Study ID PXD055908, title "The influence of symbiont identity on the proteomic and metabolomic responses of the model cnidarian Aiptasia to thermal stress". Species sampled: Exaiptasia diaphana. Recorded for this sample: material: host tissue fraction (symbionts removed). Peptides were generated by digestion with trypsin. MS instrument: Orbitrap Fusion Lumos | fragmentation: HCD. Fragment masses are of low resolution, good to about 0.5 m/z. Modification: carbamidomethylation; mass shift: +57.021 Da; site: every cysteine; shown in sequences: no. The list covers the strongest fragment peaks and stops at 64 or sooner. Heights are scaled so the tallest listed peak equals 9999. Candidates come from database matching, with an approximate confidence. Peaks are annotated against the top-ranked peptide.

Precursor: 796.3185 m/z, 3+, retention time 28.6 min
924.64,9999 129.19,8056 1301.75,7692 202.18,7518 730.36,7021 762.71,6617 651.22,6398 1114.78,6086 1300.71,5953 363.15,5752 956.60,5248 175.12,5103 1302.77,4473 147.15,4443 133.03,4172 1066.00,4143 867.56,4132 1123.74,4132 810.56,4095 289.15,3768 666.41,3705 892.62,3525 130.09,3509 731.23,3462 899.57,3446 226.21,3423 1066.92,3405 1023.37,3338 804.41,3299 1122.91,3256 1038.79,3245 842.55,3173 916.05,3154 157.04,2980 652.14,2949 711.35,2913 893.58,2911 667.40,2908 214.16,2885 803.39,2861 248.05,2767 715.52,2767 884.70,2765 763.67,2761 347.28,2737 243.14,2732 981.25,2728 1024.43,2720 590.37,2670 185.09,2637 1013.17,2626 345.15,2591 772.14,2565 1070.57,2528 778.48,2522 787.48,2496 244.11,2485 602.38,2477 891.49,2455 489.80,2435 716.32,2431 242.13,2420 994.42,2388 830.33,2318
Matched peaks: 175.12 y1 +R, 489.80 y8++, 842.55 y14++, 899.57 y15++ +N, 956.60 y16++ +N, 1013.17 y17++ +I, 1070.57 y18++ +D, 248.05 b2 +CS, 363.15 b3 +D, 157.04 y1-H2O, 345.15 b3-H2O, 133.03 a1, 590.37 b10++ or b5, 762.71 b13++ or y13++
Candidate: CSDINNCPAM(+15.99)DDDRNVGFDR [fairly confident, 90%]
Molecular formula: C92H143N31O38S3
Theoretical neutral mass: 2385.9372 Da
Error: -1.5 ppm
Share of listed intensity explained: 22%
Cleavages seen: 7 of 19
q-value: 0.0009
Protein: CUB and zona pellucida-like domain-containing protein 1 (A0A913YRR3)
Protein positions: 273-292
Organism: Exaiptasia diaphana
Order taken from the database: C1-S2, C7-D12, D13-D19